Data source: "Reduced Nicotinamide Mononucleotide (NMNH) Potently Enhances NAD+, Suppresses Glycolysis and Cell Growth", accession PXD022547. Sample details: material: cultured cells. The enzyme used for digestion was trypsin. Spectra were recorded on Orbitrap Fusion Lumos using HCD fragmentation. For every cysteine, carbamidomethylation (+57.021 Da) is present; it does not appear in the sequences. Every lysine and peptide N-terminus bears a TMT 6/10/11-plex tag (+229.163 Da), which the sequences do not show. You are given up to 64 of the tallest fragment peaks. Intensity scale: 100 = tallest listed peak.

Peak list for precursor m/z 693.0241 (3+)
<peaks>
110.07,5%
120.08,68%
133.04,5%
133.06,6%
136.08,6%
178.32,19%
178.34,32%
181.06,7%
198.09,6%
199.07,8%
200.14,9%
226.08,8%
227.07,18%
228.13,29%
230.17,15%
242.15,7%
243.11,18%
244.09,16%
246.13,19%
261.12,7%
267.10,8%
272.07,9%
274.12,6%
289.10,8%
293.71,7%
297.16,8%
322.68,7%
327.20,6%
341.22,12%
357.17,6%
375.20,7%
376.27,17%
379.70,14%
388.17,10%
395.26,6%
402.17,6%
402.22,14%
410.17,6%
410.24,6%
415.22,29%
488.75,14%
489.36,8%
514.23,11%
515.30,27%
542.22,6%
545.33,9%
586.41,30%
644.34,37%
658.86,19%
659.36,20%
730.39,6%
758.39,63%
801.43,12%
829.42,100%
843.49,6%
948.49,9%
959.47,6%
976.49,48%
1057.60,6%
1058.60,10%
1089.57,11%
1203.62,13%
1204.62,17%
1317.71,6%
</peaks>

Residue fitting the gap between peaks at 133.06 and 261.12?
The match is glutamine (Q): gap 128.06, residue mass 128.06.

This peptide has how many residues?
Peptide length = 16 residues.

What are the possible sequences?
{"GDLENAFLNLVQCIQN": "99%"}

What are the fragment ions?
120.08 Imm-F; 133.04 Imm-C(cam); 133.06 y(1); 200.14 internal-LN-CO; 228.13 internal-LN; 230.17 intact tag; 242.15 internal-IQ; 243.11 y(2)-H2O; 244.09 y(2)-NH3; 246.13 internal-CI-CO; 261.12 y(2); 274.12 internal-CI; 289.10 internal-QC; 327.20 internal-NLV; 341.22 internal-LNL; 357.17 y(3)-NH3; 375.20 internal-FLN; 388.17 internal-VQC; 402.22 b(2); 515.30 b(3); 644.34 b(4); 730.39 a(5); 758.39 b(5); 801.43 a(6); 829.42 b(6); 948.49 a(7); 959.47 b(7)-NH3; 976.49 b(7); 1089.57 b(8); 1203.62 b(9); 1204.62 b(9) isotope

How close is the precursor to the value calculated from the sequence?
Compared with the calculated m/z (693.0244), the error amounts to -0.4 ppm.

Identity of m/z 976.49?
At m/z 976.49 the ion is b(7), which denotes the first 7 residues (GDLENAF), charge 1+.